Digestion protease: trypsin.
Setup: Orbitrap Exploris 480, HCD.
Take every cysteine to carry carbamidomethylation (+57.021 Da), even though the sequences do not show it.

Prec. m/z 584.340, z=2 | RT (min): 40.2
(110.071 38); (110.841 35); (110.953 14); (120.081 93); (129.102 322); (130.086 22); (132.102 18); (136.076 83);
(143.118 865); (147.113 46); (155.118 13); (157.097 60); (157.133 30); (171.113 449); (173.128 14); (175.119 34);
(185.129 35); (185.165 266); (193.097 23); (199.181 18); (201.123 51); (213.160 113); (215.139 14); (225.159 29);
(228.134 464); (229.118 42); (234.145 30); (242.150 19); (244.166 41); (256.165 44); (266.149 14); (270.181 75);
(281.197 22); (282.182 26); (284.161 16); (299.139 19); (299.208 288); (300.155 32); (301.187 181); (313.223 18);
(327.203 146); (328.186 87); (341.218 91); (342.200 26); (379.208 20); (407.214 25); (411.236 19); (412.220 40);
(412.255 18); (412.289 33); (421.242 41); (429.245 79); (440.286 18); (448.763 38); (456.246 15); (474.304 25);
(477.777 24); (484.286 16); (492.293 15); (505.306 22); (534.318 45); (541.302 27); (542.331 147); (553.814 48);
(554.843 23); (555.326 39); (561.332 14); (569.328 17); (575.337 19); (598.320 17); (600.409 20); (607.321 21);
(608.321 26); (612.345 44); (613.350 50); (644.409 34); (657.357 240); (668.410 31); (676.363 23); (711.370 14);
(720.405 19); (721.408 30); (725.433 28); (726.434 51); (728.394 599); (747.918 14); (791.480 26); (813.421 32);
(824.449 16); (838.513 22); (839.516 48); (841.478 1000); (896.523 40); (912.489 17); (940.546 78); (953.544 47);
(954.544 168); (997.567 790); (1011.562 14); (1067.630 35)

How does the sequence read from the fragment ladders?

Precursor (2+) at m/z 584.340: neutral mass 1166.665 Da.

y series, C-terminal end first, starting from the mass of water plus a proton (19.018):
y1 147.113: +128.095 = K
y2 244.166: +97.053 = P
y3 301.187: +57.021 = G
y4 429.245: +128.058 = Q
y5 542.331: +113.086 = L/I
y6 657.357: +115.026 = D
y7 728.394: +71.037 = A
y8 841.478: +113.084 = L/I
y9 940.546: +99.068 = V
y10 997.567: +57.021 = G
Step from the final y ion to the whole peptide (MH+): 170.11 = possibly A + V, or G + L/I (order not shown)

b-ion series, N-terminus onward, starting at 1.007 (a proton):
b2 171.113: +170.106 = possibly A + V, or G + L/I (order not shown)
b3 228.134: +57.021 = G
b4 327.203: +99.069 = V
b5 440.286: +113.083 = L/I

Result: {170.106}GVLADLQGPK, incomplete where a mass is shown. L stands for leucine or isoleucine, which have the same mass.

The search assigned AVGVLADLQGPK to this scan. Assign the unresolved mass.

170.106 = AV (calculated 170.106)
Whole peptide: calculated 1166.666 Da, measured 1166.665.

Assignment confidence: very strong, 99%
Ion assignments:
* 147.113 = y1
* 244.166 = y2
* 301.187 = y3
* 429.245 = y4
* 542.331 = y5
* 657.357 = y6
* 728.394 = y7
* 841.478 = y8
* 421.242 = y8++
* 940.546 = y9
* 997.567 = y10
* 171.113 = b2
* 228.134 = b3
* 327.203 = b4
* 440.286 = b5
* 129.102 = y1-H2O
* 130.086 = y1-NH3
* 284.161 = y3-NH3
* 411.236 = y4-H2O
* 412.220 = y4-NH3
* 711.370 = y7-NH3
* 824.449 = y8-NH3
* 143.118 = a2
* 299.208 = a4
* 412.289 = a5
* 575.337 = prec-H2O++
* 157.097 = int. VG
* 157.133 = int. LA-CO
* 185.129 = int. LA
* 185.165 = int. VL-CO
* 201.123 = int. DL-CO
* 213.160 = int. VL
* 229.118 = int. DL
* 242.150 = int. LQ
* 256.165 = int. VGV
* 270.181 = int. GVL
* 300.155 = int. LAD
* 341.218 = int. GVLA